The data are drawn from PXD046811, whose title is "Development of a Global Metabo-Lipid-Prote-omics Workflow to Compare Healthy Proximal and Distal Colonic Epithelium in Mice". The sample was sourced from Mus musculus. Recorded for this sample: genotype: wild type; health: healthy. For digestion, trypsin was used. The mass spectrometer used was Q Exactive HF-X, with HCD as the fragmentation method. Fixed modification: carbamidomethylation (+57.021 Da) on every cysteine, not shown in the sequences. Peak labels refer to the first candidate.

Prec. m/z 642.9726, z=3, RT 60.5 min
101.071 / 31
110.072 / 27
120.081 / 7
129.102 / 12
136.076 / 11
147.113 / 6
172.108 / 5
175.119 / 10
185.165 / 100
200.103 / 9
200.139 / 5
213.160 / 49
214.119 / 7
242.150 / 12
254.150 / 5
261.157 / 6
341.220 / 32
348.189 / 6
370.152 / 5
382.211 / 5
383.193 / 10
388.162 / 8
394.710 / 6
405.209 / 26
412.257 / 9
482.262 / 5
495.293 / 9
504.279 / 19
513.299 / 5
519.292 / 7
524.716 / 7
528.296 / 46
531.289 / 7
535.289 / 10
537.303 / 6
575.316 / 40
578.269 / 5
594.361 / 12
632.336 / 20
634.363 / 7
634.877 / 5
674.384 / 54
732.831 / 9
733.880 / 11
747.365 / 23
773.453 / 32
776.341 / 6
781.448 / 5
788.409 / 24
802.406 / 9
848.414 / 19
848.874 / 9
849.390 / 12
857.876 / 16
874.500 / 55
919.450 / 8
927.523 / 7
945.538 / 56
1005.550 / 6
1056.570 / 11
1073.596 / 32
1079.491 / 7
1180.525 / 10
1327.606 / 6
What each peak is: y1 +R = 175.119, y4 +ENI = 531.289, y5 +T = 632.336, y6 +D = 747.365, y8 +AT = 919.450, y11 +FTC = 1327.606, y12++ +H = 732.831, y13++ +S = 776.341, y14++ +Y = 857.876, b2 +VI = 213.160, b9 = 1079.491, y14-H2O++ = 848.874, a2 = 185.165, YSH-H2O internal = 370.152, YSH internal = 388.162, imm H = 110.072, imm F = 120.081, imm Y = 136.076
First choice: VIYSHFTCATDTENIR
Estimated probability: 0.99
Modified residues: only the fixed ones; Precursor error: +0.9 ppm; From protein: Guanine nucleotide-binding protein subunit alpha-14 (Gna14, P30677); Taxon: Mus musculus; Observed mass: 1925.896 Da; Residues the ladder does not order: V1-I2, F6-C8, E13-I15
Probably co-isolated: VLQATVVAVGSGGK (2+, m/z 643.38): y1 = 147.113, y3 = 261.157, b3 = 341.220, y4 = 348.189, y5 = 405.209, b4 = 412.257, y6 = 504.279, b5 = 513.299, y7 = 575.316, y8 = 674.384, y9 = 773.453, y10 = 874.500, y11 = 945.538, y12 = 1073.596